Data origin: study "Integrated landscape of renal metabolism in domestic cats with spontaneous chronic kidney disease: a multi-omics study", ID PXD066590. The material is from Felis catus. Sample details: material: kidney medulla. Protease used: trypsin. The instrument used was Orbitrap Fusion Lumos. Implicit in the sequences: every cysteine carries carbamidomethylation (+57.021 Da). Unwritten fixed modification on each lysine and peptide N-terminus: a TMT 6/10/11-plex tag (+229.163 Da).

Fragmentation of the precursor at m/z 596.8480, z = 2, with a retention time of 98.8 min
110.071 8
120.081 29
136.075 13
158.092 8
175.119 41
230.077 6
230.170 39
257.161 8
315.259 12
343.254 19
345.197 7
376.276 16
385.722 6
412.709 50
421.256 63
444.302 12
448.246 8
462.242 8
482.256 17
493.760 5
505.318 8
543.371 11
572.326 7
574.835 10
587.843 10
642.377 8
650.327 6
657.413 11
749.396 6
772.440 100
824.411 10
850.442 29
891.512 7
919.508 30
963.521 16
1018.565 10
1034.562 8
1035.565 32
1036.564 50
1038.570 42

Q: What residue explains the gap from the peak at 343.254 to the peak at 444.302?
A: The residue matching the gap of 101.048 is threonine (T), residue mass 101.048.

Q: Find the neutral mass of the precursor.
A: Take the m/z, subtract 1.00728, multiply what remains by 2, and you get 1191.681 Da.

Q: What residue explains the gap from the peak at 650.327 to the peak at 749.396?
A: The match is valine (V): gap 99.069, residue mass 99.068.

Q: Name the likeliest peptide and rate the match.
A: LTVNDFVR - 99%

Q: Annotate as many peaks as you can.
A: 120.081 -> imm(F) | 158.092 -> y1-NH3 | 175.119 -> y1 | 230.077 -> int(ND) | 230.170 -> whole tag | 257.161 -> y2-NH3 | 315.259 -> a1 | 343.254 -> b1 | 421.256 -> y3 | 444.302 -> b2 | 543.371 -> b3 | 587.843 -> p-H2O²⁺ | 650.327 -> y5 | 657.413 -> b4 | 749.396 -> y6 | 772.440 -> b5 | 850.442 -> y7 | 891.512 -> a6 | 919.508 -> b6

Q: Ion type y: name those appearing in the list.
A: y1, y3, y5, y6 and y7.

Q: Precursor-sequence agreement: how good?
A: m/z (calc) = 596.8480; error = 0.0 ppm.